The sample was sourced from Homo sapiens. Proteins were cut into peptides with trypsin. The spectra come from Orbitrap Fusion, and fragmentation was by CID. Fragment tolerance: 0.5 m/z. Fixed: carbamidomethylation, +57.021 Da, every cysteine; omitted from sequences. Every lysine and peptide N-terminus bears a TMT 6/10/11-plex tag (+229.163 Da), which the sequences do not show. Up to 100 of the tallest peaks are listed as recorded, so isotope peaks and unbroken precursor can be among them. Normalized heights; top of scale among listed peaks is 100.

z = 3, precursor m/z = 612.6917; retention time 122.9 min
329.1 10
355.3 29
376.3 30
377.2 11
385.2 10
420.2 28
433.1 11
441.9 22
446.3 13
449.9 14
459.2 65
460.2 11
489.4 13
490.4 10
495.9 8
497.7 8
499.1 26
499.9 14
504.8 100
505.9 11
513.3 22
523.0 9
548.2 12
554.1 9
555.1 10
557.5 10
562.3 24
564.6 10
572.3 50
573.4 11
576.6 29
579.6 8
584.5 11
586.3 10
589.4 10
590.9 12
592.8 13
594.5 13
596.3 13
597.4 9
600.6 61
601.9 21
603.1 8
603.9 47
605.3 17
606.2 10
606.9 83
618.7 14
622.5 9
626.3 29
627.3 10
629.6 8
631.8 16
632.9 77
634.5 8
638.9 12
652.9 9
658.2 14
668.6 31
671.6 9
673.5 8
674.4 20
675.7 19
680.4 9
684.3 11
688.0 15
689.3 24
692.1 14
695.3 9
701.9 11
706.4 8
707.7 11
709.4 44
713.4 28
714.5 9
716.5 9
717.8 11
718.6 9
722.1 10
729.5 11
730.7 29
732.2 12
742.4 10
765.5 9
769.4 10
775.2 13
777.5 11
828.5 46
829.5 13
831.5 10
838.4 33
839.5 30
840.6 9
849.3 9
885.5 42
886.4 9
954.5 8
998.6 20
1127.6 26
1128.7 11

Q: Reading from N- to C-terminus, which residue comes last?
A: R (arginine).

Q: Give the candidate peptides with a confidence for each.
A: VLAISDGIEHIGNLR (prob. 99%)

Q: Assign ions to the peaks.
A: y4 = 459.2, y5 = 572.3, y6 = 709.4, y7 = 838.4, y9^2 = 504.8, y10^2 = 562.3, b1 = 329.1, b3 = 513.3, b4 = 626.3, b5 = 713.4, b6 = 828.5, b7 = 885.5, b8 = 998.6, b8^2 = 499.9, b9 = 1127.6, b10^2 = 632.9, b12^2 = 717.8, b13^2 = 775.2, b14^2 = 831.5, y3-NH3 = 385.2, p-H2O^3 = 606.9, y4 isotope = 460.2, y5 isotope = 573.4, b4 isotope = 627.3, b5 isotope = 714.5, b6 isotope = 829.5, b7 isotope = 886.4, b9 isotope = 1128.7

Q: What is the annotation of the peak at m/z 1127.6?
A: m/z 1127.6 is due to b9, that is, the first 9 residues (VLAISDGIE), charge 1+.